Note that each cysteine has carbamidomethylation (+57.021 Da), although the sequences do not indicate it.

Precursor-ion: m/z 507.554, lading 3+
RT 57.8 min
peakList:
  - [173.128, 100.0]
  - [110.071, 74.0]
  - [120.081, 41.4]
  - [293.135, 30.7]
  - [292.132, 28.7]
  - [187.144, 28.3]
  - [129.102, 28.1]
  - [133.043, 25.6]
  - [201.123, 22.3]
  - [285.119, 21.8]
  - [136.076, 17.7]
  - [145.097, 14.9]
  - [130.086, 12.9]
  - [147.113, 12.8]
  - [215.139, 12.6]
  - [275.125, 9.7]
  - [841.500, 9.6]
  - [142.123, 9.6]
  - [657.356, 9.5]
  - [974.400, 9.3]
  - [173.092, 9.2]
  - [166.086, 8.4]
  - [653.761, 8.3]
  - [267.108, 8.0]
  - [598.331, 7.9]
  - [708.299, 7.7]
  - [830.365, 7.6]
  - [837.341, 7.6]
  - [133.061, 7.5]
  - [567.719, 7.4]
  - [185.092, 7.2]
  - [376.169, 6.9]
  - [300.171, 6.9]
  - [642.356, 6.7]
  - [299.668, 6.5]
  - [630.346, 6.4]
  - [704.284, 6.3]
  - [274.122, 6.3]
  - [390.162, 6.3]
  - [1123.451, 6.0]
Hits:
  ITTACHEFFEHE (confident)
Mods: only the fixed ones; Calculated mass: 1519.6402 Da; Explained intensity: 39%; Cleavages seen: 7 of 11; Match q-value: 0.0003; Source protein: Protein S100-B (S100B, P02638); Measured neutral mass: 1519.640 Da; Cleavage: one end was not made by the enzyme; Residues the ladder does not order: T3-A4, F8-E10, H11-E12
Fragment annotation: 110.071 [Imm-H], 120.081 [Imm-F], 133.043 [Imm-C(cam)], 187.144 [a2], 215.139 [b2], 267.108 [y2-H2O], 285.119 [y2], 567.719 [y8²⁺], 653.761 [y10²⁺], 704.284 [y11²⁺], 708.299 [y5], 837.341 [y6], 974.400 [y7]

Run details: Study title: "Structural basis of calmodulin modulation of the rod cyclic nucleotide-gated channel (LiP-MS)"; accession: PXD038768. Sample from Bos taurus. Experimental condition: material: rod outer segment membranes. Proteolysis was carried out with trypsin. Acquired on Orbitrap Exploris 480 with HCD.